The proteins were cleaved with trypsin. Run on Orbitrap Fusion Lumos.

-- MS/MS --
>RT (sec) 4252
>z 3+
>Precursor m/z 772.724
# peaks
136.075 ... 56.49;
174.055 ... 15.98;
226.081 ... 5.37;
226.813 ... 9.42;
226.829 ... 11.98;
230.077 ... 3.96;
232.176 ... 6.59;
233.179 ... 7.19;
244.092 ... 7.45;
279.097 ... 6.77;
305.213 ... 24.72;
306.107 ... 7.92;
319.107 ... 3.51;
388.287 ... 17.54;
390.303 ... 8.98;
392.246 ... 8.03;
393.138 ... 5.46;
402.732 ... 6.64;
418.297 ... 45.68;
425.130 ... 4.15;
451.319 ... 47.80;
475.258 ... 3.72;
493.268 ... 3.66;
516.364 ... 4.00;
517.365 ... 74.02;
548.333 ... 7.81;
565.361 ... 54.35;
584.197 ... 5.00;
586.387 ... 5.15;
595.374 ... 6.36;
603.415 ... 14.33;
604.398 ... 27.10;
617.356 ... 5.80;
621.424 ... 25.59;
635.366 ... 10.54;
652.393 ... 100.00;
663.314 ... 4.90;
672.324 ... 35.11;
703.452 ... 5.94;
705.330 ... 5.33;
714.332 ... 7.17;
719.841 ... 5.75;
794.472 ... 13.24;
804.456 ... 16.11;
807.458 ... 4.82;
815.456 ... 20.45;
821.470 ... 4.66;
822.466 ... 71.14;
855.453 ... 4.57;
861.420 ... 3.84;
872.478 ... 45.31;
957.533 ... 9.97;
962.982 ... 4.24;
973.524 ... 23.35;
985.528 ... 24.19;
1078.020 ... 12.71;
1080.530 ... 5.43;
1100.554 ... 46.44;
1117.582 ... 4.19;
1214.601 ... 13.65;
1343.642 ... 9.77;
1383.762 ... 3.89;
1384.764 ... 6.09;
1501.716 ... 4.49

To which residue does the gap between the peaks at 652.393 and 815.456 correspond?
The observed gap, 163.063, agrees with the residue mass of tyrosine (Y), 163.063.

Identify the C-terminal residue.
K, that is, lysine.

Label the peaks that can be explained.
451.319 is y(1); 565.361 is y(2); 652.393 is y(3); 815.456 is y(4); 872.478 is y(5); 973.524 is y(6); 418.297 is b(1); 517.365 is b(2); 604.398 is b(3); 822.466 is b(4); 985.528 is b(5); 1100.554 is b(6); 1214.601 is b(7); 1343.642 is b(8); 1501.716 is b(10); 548.333 is y(2)-NH3; 635.366 is y(3)-NH3; 855.453 is y(5)-NH3; 586.387 is b(3)-H2O; 804.456 is b(4)-H2O; 390.303 is a(1); 794.472 is a(4); 957.533 is a(5); 226.081 is internal NE-H2O; 230.077 is internal DN; 244.092 is internal NE; 279.097 is internal YD; 306.107 is internal SW(diox); 393.138 is internal YDN; 584.197 is internal SW(diox)YD; 136.075 is Imm-Y; 305.213 is cleaved tag

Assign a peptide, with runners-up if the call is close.
(tmtpro)-LVSW(diox)YDNETGYSNK(tmtpro), good

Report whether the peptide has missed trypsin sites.
No site was missed.

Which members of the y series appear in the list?
y1, y2, y3, y4, y5 and y6.

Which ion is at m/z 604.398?
mz=604.398; ion=b(3); description=the first 3 residues (LVS), charge 1+